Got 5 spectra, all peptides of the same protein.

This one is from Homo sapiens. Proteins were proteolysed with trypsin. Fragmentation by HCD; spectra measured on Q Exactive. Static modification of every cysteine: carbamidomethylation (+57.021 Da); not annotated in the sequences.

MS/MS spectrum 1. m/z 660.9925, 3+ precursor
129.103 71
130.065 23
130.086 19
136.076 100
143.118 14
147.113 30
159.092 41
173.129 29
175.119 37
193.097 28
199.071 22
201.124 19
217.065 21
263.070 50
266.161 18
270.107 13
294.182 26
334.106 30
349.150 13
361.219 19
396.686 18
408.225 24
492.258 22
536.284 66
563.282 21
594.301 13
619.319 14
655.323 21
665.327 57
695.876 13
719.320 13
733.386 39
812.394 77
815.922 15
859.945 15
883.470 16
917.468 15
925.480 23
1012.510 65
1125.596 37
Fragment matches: 812.394 y7 | 129.103 y1-18 | 536.284 y5 | 1012.510 y9 | 665.327 y6 | 263.070 b2 | 1125.596 y10 | 334.106 b3 | 147.113 y1 | 173.129 internal IS-28 | 294.182 y2 | 408.225 y3 | 925.480 y8 | 199.071 b2-64 | 201.124 internal IS | 130.086 y1-17 | 266.161 internal HK | 917.468 y16^2 | 815.922 y14-17^2 | 859.945 y15^2 | 270.107 b3-64 | 695.876 y12^2
ID: M(+15.99)DAQEHKISLFEGANFK (99%)

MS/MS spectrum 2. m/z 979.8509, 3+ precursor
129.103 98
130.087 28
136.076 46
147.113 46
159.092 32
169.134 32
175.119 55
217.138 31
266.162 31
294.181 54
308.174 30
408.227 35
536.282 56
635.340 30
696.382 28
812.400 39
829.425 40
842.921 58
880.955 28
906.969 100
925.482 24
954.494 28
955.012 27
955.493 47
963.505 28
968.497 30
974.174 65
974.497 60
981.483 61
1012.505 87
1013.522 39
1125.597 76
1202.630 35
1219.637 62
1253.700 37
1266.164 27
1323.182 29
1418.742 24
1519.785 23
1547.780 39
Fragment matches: 906.969 b15^2 | 129.103 y1-18 | 1012.505 y9 | 1125.597 y10 | 974.174 precursor-17^3 | 1219.637 b10 | 842.921 b14^2 | 536.282 y5 | 294.181 y2 | 147.113 y1 | 1547.780 b13 | 812.400 y7 | 1253.700 y11 | 408.227 y3 | 1202.630 b10-17 | 217.138 a2 | 266.162 internal HK | 635.340 b5 | 963.505 b16^2 | 130.087 y1-17 | 954.494 b16-18^2 | 955.012 b16-17^2 | 925.482 y8 | 1418.742 b12 | 1519.785 y13
ID: LMSFRPIKMDAQEHKISLFEGANFK (99%)

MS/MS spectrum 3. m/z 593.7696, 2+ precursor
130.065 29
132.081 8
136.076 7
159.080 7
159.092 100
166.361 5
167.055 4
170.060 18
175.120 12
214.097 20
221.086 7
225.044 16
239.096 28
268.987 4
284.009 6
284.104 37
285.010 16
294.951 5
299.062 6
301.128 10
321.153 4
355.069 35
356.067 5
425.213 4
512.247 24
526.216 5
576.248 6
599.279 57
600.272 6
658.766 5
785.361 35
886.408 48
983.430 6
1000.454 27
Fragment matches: 159.092 imm(W) | 599.279 y5 | 886.408 y7 | 284.104 b2-17 | 785.361 y6 | 1000.454 y8 | 512.247 y4 | 175.120 y1 | 301.128 b2 | 136.076 imm(Y) | 983.430 y8-17 | 425.213 y3 | 321.153 y2-17
ID: WNTWSSSYR (99%)

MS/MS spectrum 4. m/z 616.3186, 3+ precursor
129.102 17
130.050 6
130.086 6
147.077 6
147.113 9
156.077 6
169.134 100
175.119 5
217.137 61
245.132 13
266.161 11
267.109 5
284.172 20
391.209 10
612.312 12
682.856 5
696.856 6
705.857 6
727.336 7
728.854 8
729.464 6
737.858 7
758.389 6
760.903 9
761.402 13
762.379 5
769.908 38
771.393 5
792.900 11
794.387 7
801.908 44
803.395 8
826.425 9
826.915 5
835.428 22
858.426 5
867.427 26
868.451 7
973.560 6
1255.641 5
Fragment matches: 217.137 a2 | 801.908 y13^2 | 769.908 y13-64^2 | 867.427 y14^2 | 835.428 y14-64^2 | 284.172 y2 | 129.102 y1-18 | 245.132 b2 | 612.312 y5 | 792.900 y13-18^2 | 266.161 y2-18 | 391.209 internal SFR | 147.113 y1 | 727.336 y6 | 130.086 y1-17 | 973.560 b8 | 758.389 y12^2 | 267.109 internal EH | 858.426 y14-18^2
ID: LMSFRPIKM(+15.99)DAQEHK (99%)

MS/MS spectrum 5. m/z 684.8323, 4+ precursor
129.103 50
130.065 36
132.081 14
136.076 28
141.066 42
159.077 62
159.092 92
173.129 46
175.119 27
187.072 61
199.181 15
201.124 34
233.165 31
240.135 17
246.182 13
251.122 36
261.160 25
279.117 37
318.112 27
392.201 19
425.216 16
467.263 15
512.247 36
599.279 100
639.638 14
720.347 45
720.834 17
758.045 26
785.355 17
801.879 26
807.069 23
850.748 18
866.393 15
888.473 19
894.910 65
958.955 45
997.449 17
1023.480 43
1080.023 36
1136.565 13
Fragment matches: 599.279 y5 | 159.092 imm(W) | 894.910 y14^2 | 159.077 a2 | 187.072 b2 | 720.347 y11^2 | 958.955 y15^2 | 1023.480 y16^2 | 279.117 internal MF | 512.247 y4 | 251.122 internal MF-28 | 1080.023 y17^2 | 233.165 internal FI-28 | 136.076 imm(Y) | 175.119 y1 | 318.112 b3 | 801.879 y12^2 | 758.045 y18^3 | 261.160 internal FI | 807.069 y19^3 | 392.201 internal MFI | 850.748 y20^3 | 785.355 y6 | 425.216 y3 | 866.393 y13^2 | 639.638 y15^3 | 1136.565 y18^2
ID: GEMFILEKGEYPRWNTWSSSYR (99%)

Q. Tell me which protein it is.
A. Beta-crystallin B1 (CRYBB1, P53674).

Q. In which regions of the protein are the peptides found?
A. GEMFILEKGEYPRWNTWSSSYR (111-132), WNTWSSSYR (124-132), LMSFRPIKMDAQEHK (136-150), LMSFRPIKMDAQEHKISLFEGANFK (136-160), MDAQEHKISLFEGANFK (144-160).

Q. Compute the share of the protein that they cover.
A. 47 of 252 residues (19%).